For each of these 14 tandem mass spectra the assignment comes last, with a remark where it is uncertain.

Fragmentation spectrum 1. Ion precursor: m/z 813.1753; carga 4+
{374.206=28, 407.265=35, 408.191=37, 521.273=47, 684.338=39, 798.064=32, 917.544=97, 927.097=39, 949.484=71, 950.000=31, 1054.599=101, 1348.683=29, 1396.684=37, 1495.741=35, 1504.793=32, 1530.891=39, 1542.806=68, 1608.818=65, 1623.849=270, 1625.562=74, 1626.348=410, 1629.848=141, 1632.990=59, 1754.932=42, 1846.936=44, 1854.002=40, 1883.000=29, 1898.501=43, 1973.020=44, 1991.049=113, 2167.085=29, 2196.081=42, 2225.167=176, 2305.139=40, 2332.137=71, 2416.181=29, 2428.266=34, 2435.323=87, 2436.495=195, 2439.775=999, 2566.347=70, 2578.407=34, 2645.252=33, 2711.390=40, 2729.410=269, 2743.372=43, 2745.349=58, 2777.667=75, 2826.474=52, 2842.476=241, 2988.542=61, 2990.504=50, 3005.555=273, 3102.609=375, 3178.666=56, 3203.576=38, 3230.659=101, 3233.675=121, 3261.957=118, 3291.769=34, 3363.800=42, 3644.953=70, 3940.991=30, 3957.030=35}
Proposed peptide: FPYLYNNLPHHVHLTWYHTPNVVFIK
Confidence: almost certain
Modifications: none | Elemental formula: C160H221N39O35 | Protein: Pre-mRNA-processing-splicing factor 8 (Prpf8, Q99PV0) | Precursor neutral mass: 3248.672 Da
Fragment assignments:
407.265,y(3)+
917.544,y(8)+
1054.599,y(9)+
1504.793,y(12)+
1754.932,y(14)+
1854.002,y(15)+
1991.049,y(16)+
2225.167,y(18)+
2566.347,y(21)+
2729.410,y(22)+
2842.476,y(23)+
3005.555,y(24)+
3102.609,y(25)+
408.191,b(3)+
521.273,b(4)+
684.338,b(5)+
1396.684,b(11)+
1495.741,b(12)+
1846.936,b(15)+
2196.081,b(17)+
2645.252,b(21)+
2990.504,b(24)+
2711.390,y(22)-H2O+
2988.542,y(24)-NH3+
1542.806,y(25)-H2O++
2416.181,b(19)-H2O+
374.206,PYL internal

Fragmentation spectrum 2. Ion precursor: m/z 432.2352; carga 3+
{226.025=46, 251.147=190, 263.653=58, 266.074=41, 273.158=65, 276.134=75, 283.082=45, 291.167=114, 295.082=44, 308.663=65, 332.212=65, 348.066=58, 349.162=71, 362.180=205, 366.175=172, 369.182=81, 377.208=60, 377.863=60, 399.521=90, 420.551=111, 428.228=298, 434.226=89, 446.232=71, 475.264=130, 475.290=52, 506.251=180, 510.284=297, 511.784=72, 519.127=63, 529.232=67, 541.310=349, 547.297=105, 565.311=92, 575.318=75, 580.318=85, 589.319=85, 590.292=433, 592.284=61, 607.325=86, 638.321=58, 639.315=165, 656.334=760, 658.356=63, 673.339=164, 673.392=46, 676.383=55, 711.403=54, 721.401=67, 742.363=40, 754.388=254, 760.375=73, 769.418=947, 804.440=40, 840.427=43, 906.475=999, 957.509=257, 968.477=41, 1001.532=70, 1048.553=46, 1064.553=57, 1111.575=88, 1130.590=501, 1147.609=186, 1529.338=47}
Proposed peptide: FQLHIDIHGSK
Confidence: almost certain
Modifications: none | Elemental formula: C59H91N17O16 | Protein: F-box only protein 15 (Fbxo15, Q9QZN0) | Precursor neutral mass: 1293.684 Da
Fragment assignments:
291.167,y(3)+
428.228,y(4)+
541.310,y(5)+
656.334,y(6)+
769.418,y(7)+
906.475,y(8)+
510.284,y(9)++
1147.609,y(10)+
276.134,b(2)+
754.388,b(6)+
273.158,y(3)-H2O+
638.321,y(6)-H2O+
639.315,y(6)-NH3+
565.311,y(10)-H2O++
369.182,b(6)-NH3++
1130.590,b(10)-H2O+
366.175,HID internal

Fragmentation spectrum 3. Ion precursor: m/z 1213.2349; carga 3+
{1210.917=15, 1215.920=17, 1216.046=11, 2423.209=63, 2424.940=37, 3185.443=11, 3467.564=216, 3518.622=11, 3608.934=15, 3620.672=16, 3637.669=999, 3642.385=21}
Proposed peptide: GLPWSC[Carbamidomethyl]SIEDVQNFLSDC[Carbamidomethyl]TIHDGVAGVHFIYT
Confidence: about even
Precursor neutral mass: 3636.683 Da
Fragment assignments:
3467.564,y(30)+
3518.622,b(31)+
3637.669,precursor+

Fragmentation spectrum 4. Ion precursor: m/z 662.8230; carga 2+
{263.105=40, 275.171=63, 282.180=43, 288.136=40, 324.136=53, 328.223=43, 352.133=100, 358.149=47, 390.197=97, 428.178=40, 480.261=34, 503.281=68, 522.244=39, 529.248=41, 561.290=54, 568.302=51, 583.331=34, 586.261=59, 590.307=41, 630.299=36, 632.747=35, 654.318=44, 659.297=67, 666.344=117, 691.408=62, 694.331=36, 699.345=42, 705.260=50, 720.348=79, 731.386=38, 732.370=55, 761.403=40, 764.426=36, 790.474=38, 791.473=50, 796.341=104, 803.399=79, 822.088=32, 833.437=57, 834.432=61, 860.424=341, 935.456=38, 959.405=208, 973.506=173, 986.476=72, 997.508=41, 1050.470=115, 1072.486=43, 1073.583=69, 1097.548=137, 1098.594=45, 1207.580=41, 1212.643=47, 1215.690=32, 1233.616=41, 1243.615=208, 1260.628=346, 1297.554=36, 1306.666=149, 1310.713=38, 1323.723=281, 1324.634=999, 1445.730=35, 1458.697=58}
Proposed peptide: M[Oxidation]GFIGHYLDQK
Confidence: almost certain
Modifications: oxidation on M1 | Elemental formula: C60H89N15O17S | Protein: ATP-citrate synthase (Acly, Q91V92) | Precursor neutral mass: 1323.631 Da
Fragment assignments:
275.171,y(2)+
390.197,y(3)+
503.281,y(4)+
666.344,y(5)+
803.399,y(6)+
860.424,y(7)+
973.506,y(8)+
352.133,b(3)+
522.244,b(5)+
659.297,b(6)+
1050.470,b(9)+
288.136,b(3)-CH4SO+
986.476,b(9)-CH4SO+
324.136,a(3)+
1324.634,precursor+
358.149,GHY internal

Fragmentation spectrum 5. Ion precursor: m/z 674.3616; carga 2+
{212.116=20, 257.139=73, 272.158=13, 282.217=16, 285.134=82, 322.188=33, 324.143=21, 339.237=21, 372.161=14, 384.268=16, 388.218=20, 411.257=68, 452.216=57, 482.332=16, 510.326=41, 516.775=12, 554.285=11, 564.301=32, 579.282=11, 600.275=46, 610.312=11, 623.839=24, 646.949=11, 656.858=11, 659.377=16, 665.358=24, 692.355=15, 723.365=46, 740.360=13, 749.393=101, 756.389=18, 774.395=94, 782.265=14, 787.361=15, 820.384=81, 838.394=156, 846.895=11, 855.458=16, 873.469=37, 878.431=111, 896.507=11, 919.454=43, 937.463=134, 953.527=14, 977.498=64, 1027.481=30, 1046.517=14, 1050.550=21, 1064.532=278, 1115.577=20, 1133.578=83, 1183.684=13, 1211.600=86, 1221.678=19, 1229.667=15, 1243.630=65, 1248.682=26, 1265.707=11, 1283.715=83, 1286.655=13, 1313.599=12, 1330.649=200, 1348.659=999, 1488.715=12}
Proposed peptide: TLT[Dehydrated]IVDTGIGM[Oxidation]TK
Confidence: about even
Also possible: TLT[Dehydrated]LVDTGIGM[Oxidation]TK (about even)
The I/L forms fit the peaks equally well.
Precursor neutral mass: 1346.709 Da
Fragment assignments for the leading candidate:
452.216,y(4)+
723.365,y(7)+
838.394,y(8)+
937.463,y(9)+
1050.550,y(10)+
1133.578,y(11)+
623.839,y(12)++
411.257,b(4)+
510.326,b(5)+
896.507,b(9)+
953.527,b(10)+
388.218,y(4)-CH4SO+
774.395,y(8)-CH4SO+
820.384,y(8)-H2O+
873.469,y(9)-CH4SO+
919.454,y(9)-H2O+
516.775,y(10)-H2O++
1115.577,y(11)-H2O+
482.332,a(5)+
665.358,precursor-H2O++
272.158,TGI internal

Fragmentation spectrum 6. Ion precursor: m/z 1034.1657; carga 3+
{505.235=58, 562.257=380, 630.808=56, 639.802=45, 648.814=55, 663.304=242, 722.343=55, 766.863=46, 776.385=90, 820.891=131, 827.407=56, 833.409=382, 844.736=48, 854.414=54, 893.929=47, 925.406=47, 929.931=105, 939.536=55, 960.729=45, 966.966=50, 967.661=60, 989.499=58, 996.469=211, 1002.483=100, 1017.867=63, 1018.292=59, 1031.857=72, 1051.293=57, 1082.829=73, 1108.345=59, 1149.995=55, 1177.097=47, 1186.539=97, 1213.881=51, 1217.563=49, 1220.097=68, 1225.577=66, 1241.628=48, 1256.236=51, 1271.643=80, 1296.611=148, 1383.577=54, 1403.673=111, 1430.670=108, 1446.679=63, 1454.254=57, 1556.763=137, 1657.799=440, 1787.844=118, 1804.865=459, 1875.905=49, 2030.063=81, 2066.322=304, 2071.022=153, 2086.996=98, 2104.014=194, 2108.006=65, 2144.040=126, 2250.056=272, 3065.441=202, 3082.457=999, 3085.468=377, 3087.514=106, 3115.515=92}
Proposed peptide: NNTLHLDYVM[Oxidation]AAANLFAQTYGLTGSQDR
Confidence: highly likely
Modifications: oxidation on M10 | Elemental formula: C134H206N38O45S | Protein: Ubiquitin-like modifier-activating enzyme 1 (Uba1, Q02053) | Precursor neutral mass: 3099.475 Da
Fragment assignments:
505.235,y(4)+
562.257,y(5)+
663.304,y(6)+
776.385,y(7)+
833.409,y(8)+
996.469,y(9)+
1225.577,y(11)+
1296.611,y(12)+
648.814,y(12)++
722.343,y(13)++
1556.763,y(14)+
1217.563,b(10)+
1430.670,b(13)+
1657.799,b(15)+
1804.865,b(16)+
1875.905,b(17)+
1002.483,b(18)++
639.802,y(12)-H2O++
820.891,b(15)-NH3++
1787.844,b(16)-NH3+
893.929,b(16)-H2O++
929.931,b(17)-NH3++
2086.996,b(19)-H2O+
2250.056,b(20)-H2O+

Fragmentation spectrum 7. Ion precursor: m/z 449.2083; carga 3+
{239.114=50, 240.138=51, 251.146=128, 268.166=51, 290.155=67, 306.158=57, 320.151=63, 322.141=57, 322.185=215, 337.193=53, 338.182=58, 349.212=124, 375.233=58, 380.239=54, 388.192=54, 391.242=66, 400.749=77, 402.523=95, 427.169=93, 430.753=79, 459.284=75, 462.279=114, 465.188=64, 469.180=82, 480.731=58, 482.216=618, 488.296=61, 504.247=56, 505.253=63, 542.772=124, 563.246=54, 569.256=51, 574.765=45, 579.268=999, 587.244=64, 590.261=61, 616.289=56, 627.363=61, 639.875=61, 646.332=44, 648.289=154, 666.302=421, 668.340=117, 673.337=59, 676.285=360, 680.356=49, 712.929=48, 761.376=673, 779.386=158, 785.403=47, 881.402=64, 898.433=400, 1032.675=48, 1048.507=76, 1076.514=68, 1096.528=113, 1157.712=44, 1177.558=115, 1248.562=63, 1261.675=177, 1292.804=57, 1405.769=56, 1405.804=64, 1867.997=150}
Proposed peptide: no reliable match
Precursor neutral mass: 1344.603 Da

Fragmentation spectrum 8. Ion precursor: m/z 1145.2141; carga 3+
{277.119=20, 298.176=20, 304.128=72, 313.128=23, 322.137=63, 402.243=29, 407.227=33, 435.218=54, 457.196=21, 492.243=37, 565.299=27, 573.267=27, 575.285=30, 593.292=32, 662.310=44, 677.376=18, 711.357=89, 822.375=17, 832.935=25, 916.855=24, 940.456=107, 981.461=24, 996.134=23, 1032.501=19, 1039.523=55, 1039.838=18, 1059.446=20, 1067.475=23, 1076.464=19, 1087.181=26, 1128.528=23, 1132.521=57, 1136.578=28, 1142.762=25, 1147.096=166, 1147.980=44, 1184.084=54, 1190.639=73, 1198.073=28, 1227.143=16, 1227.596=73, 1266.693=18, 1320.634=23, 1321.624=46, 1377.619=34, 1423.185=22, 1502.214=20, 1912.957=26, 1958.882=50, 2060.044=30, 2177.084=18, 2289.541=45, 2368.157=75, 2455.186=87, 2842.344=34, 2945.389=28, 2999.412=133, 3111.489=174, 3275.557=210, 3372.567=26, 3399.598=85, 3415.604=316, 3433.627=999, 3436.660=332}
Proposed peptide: ASYIGTSNWSGSYFTETAGTSLLVTQN[Deamidated]GHGGLR
Confidence: highly likely
Modifications: deamidation on N27 | Elemental formula: C150H225N41O52 | Protein: 5'-3' exonuclease PLD3 (Pld3, O35405) | Precursor neutral mass: 3432.620 Da
Fragment assignments:
402.243,y(4)+
711.357,y(7)+
940.456,y(9)+
1039.523,y(10)+
1912.957,y(19)+
2060.044,y(20)+
1184.084,y(23)++
1227.596,y(24)++
1320.634,y(25)++
2999.412,y(29)+
3275.557,y(31)+
322.137,b(3)+
435.218,b(4)+
492.243,b(5)+
593.292,b(6)+
1067.475,b(10)+
822.375,y(8)-NH3+
832.935,y(17)-H2O++
304.128,b(3)-H2O+
575.285,b(6)-H2O+
662.310,b(7)-H2O+
407.227,a(4)+
565.299,a(6)+
3433.627,precursor+

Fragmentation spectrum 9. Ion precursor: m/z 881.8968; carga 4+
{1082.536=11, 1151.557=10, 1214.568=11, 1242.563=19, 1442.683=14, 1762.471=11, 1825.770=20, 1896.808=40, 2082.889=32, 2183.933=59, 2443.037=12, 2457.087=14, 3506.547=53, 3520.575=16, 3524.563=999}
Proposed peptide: LQRPQTWGDC[Carbamidomethyl]VTWAC[Carbamidomethyl]HHWHTQYC[Carbamidomethyl]NNIR
Confidence: highly likely
Modifications: carbamidomethylation on C10, carbamidomethylation on C15 and carbamidomethylation on C23 | Elemental formula: C153H218N50O42S3 | Protein: Ubiquitin-like modifier-activating enzyme 1 (Uba1, Q02053) | Precursor neutral mass: 3523.558 Da
Fragment assignments:
1825.770,y(13)+
1896.808,y(14)+
2082.889,y(15)+
2183.933,y(16)+
2443.037,y(18)+
1082.536,b(9)+
1242.563,b(10)+
1442.683,b(12)+
2457.087,b(19)+
1214.568,a(10)+
3524.563,precursor+

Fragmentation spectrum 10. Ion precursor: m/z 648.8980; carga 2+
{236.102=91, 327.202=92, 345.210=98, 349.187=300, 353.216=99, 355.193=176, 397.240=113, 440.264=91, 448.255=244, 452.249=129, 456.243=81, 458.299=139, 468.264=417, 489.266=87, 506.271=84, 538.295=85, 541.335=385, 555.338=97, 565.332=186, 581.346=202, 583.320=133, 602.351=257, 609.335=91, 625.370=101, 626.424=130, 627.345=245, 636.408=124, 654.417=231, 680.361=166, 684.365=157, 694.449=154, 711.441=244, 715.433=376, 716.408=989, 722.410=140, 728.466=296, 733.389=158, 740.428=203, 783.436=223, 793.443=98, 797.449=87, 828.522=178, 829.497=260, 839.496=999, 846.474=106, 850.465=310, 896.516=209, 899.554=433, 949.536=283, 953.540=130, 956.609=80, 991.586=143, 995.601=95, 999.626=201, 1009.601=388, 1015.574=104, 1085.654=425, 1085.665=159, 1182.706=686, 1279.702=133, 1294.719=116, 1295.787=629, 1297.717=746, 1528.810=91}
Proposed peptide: VLITGGLGQLGVGL
Confidence: highly likely
Modifications: none | Elemental formula: C59H105N15O17 | Protein: L-threonine 3-dehydrogenase, mitochondrial (Tdh, Q8K3F7) | Precursor neutral mass: 1295.781 Da
Fragment assignments:
345.210,y(4)+
458.299,y(5)+
541.335,b(6)+
654.417,b(7)+
711.441,b(8)+
839.496,b(9)+
1009.601,b(11)+
327.202,y(4)-H2O+
953.540,y(11)-H2O+
636.408,b(7)-H2O+
991.586,b(11)-H2O+
626.424,a(7)+

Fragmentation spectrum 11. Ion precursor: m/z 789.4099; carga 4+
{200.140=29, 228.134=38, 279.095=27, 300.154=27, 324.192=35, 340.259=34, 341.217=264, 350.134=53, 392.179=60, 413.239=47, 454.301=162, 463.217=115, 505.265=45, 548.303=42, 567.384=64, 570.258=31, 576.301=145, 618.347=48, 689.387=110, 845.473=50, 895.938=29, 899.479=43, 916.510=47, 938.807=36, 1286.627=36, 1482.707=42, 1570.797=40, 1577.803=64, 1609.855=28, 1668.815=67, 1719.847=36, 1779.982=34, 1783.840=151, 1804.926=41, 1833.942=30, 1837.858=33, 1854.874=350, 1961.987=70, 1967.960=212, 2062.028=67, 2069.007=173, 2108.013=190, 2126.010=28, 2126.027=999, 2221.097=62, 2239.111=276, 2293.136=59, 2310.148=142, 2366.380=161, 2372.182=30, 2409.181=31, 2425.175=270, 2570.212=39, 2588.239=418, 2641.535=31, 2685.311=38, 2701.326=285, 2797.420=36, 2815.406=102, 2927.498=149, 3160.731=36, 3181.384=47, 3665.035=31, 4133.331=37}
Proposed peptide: NLLILYDAIGTLADSVGHHLNKPEYIQM[Oxidation]
Confidence: highly likely
Also possible: NLLILYDAIGTLADSVGHHLNKP[Oxidation]EYIQM (less likely)
The fragments leave the site open.
Modifications: oxidation on M28 | Elemental formula: C142H224N36O43S | Protein: Transportin-1 (Tnpo1, Q8BFY9) | Precursor neutral mass: 3153.610 Da
Fragment assignments for the leading candidate:
570.258,y(4)+
1482.707,y(12)+
1668.815,y(14)+
1783.840,y(15)+
1854.874,y(16)+
1967.960,y(17)+
2069.007,y(18)+
2126.027,y(19)+
2239.111,y(20)+
2310.148,y(21)+
2425.175,y(22)+
2588.239,y(23)+
2701.326,y(24)+
938.807,y(25)+++
2927.498,y(26)+
228.134,b(2)+
341.217,b(3)+
454.301,b(4)+
567.384,b(5)+
845.473,b(7)+
916.510,b(8)+
1719.847,y(15)-CH4SO+
1837.858,y(16)-NH3+
2062.028,y(19)-CH4SO+
2108.013,y(19)-H2O+
2221.097,y(20)-H2O+
2293.136,y(21)-NH3+
2570.212,y(23)-H2O+
324.192,b(3)-NH3+
899.479,b(8)-NH3+
200.140,a(2)+
1577.803,precursor++
279.095,YD internal
300.154,DAI internal
340.259,LLI internal
350.134,YDA internal
392.179,LYD internal
463.217,LYDA internal
505.265,ILYD internal

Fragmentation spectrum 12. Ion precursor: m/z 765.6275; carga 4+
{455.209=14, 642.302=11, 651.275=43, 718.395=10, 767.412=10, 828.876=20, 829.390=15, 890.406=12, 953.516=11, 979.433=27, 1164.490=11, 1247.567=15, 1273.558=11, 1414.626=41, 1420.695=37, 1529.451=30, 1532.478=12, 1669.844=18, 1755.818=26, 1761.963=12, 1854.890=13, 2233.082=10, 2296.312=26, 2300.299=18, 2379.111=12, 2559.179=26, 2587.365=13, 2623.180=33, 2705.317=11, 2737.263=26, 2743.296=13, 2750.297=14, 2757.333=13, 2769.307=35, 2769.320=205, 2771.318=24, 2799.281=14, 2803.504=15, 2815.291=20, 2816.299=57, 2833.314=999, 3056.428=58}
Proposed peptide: IIPLEDM[Oxidation]NEFTAHILEVVNSHMM[Dioxidation]LSK
Confidence: less likely
Also possible: IIPLEDM[Oxidation]NEFTAHILEVVNSHM[Dioxidation]MLSK (less likely)
The fragments leave the site open.
Precursor neutral mass: 3058.481 Da
Fragment assignments for the leading candidate:
979.433,y(8)+
1669.844,y(14)+
2379.111,y(20)+
1247.567,y(21)++
2623.180,y(22)+
2833.314,y(24)+
2559.179,y(22)-CH4SO+
2769.320,y(24)-CH4SO+
2815.291,y(24)-H2O+
2816.299,y(24)-NH3+

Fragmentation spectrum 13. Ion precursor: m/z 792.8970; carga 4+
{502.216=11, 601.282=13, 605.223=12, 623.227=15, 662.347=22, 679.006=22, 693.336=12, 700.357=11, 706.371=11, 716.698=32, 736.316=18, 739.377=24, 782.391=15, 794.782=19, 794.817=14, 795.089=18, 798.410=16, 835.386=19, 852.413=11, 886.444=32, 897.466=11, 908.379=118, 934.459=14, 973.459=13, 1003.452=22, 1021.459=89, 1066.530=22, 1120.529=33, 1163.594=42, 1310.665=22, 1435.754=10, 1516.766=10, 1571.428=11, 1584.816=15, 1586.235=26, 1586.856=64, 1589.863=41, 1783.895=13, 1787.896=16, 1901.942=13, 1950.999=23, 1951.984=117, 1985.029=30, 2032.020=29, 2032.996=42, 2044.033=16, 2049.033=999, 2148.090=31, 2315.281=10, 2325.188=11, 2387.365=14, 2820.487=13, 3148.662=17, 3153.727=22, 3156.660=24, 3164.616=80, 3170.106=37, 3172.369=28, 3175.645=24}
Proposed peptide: WVSFADSDIVPPASTWVFPTLGIM[Oxidation]HHNK
Confidence: highly likely
Modifications: oxidation on M24 | Elemental formula: C148H214N36O40S | Protein: Elongation factor 1-gamma (Eef1g, Q9D8N0) | Precursor neutral mass: 3167.559 Da
Fragment assignments:
852.413,y(7)+
1163.594,y(10)+
1310.665,y(11)+
798.410,y(13)++
1783.895,y(15)+
1951.984,y(17)+
2049.033,y(18)+
2148.090,y(19)+
716.698,y(19)+++
908.379,b(8)+
1021.459,b(9)+
1120.529,b(10)+
835.386,y(7)-NH3+
1985.029,y(18)-CH4SO+
2032.020,y(18)-NH3+
1003.452,b(9)-H2O+

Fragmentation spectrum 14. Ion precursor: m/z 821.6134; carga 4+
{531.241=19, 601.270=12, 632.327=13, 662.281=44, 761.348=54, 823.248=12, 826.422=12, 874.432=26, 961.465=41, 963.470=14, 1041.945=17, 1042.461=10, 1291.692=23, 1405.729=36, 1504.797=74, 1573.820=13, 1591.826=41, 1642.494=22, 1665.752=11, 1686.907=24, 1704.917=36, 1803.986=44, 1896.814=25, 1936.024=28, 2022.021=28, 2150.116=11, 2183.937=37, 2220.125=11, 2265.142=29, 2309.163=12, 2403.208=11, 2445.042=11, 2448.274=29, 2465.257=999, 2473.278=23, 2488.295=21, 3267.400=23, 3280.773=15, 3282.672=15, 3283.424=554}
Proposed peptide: RPQTWGDC[Carbamidomethyl]VTWAC[Carbamidomethyl]HHWHTQYC[Carbamidomethyl]NNIR
Confidence: about even
Precursor neutral mass: 3282.424 Da
Fragment assignments:
1665.752,y(12)+
1896.814,y(14)+
1041.945,y(15)++
2183.937,y(16)+
601.270,b(10)++
2445.042,b(19)+
3283.424,precursor+

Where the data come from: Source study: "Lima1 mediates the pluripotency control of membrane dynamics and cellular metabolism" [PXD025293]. Sampled organism(s): Mus musculus. The protease here was trypsin. Acquired on timsTOF Pro. Charge deconvolution was applied to those fragments whose charge was readable.